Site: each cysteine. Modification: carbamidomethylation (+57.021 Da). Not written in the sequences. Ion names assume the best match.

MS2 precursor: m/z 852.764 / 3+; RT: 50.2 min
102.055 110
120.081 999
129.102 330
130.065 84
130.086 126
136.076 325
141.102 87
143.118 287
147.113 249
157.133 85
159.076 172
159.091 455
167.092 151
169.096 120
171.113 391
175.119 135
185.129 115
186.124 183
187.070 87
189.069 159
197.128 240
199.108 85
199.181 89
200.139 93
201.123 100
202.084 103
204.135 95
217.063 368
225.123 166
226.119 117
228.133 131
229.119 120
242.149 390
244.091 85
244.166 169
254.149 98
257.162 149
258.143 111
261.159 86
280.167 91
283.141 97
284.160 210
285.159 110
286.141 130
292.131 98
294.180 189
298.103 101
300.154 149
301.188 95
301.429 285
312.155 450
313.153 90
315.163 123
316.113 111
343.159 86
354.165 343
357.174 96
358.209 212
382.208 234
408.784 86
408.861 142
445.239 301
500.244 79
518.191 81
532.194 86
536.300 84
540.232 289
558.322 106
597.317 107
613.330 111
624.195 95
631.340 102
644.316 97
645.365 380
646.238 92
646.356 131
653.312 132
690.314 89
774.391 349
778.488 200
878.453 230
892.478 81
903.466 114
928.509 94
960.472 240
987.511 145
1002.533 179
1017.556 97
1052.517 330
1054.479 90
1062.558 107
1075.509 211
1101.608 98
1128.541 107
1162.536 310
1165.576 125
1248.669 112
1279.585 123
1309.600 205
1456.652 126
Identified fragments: 102.06 [imm E], 120.08 [imm F], 129.10 [y1-H2O], 130.09 [y1-NH3], 136.08 [imm Y], 143.12 [a2], 147.11 [y1], 159.09 [imm W], 171.11 [b2], 202.08 [internal SGG], 242.15 [b3], 244.17 [y2], 258.14 [internal TVG], 284.16 [y3-NH3], 300.15 [internal ALD], 301.19 [y3], 315.16 [internal LSGG], 358.21 [y4], 445.24 [y5], 558.32 [y6], 631.34 [internal PTVGYL], 645.37 [y7], 774.39 [y8], 960.47 [y9], 987.51 [b10], 1075.51 [y10], 1162.54 [y11], 1309.60 [y12], 1456.65 [y13]
First choice: GIALDPTVGYLFFSDWESLSGGPK (90%)
PTMs: none
Elemental formula: C120H174N26O36
Calculated mass: 2555.2584 Da
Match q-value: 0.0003
Residues whose order the peaks leave open: G1-I2, L4-Y10

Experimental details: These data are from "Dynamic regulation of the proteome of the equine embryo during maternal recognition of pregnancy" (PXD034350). The sample derives from Equus caballus. Recorded for this sample: material: embryo (conceptus). Protease: trypsin. The measurements used Q Exactive HF as the mass spectrometer and HCD for fragmentation.